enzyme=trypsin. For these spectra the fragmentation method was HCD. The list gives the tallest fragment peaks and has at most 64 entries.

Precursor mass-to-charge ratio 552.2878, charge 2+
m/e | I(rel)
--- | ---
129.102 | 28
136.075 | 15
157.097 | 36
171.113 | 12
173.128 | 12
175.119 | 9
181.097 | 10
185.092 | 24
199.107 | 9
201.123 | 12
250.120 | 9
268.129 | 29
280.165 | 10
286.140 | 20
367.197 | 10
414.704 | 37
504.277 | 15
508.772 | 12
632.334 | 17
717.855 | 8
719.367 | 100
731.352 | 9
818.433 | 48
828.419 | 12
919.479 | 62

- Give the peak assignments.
    157.097 a2
  171.113 internal PT-28
  173.128 internal TV-28
  175.119 y1
  181.097 internal PT-18
  185.092 b2
  199.107 internal PT
  201.123 internal TV
  268.129 b3-18
  286.140 b3
  367.197 b4-18
  504.277 y4
  508.772 y9^2
  632.334 y5
  719.367 y6
  818.433 y7
  919.479 y8

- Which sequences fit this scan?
  - SPTVSQVTER (confident, 99%)

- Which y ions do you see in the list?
  y1, y4, y5, y6, y7, y8 and y9.

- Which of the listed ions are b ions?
  b2 and b3.